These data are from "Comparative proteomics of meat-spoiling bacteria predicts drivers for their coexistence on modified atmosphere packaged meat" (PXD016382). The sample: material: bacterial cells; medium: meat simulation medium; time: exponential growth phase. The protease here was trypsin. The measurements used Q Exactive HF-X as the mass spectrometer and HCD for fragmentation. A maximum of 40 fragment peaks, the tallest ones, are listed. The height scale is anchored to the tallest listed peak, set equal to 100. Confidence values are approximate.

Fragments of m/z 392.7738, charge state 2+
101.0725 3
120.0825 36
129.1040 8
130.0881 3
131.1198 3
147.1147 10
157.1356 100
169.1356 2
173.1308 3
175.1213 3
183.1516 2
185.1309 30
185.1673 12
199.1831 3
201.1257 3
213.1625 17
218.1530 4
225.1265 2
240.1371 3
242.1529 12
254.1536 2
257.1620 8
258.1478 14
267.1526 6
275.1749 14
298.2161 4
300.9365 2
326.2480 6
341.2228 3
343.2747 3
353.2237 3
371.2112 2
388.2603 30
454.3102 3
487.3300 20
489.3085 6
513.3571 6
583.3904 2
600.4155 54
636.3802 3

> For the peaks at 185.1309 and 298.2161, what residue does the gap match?
The observed gap, 113.0852, agrees with the residue mass of leucine or isoleucine (L/I), 113.0841.

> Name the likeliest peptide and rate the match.
1. AILVLQK (0.99)

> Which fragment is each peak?
Imm-Q (101.07); y1-18 (129.10); y1-17 (130.09); y1 (147.11); a2 (157.14); b2 (185.13); LV-28 internal (185.17); LV internal (213.16); LQ internal (242.15); y2-18 (257.16); y2-17 (258.15); y2 (275.17); b3 (298.22); ILV internal (326.25); VLQ internal (341.22); y3 (388.26); LVLQ internal (454.31); y4 (487.33); y5-17 (583.39); y5 (600.42)

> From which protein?
Class I SAM-dependent methyltransferase (KII88_02325, A0AB35FY10, Leuconostoc gelidum), residues 287 to 293 (other genes whose proteins hold it: 1).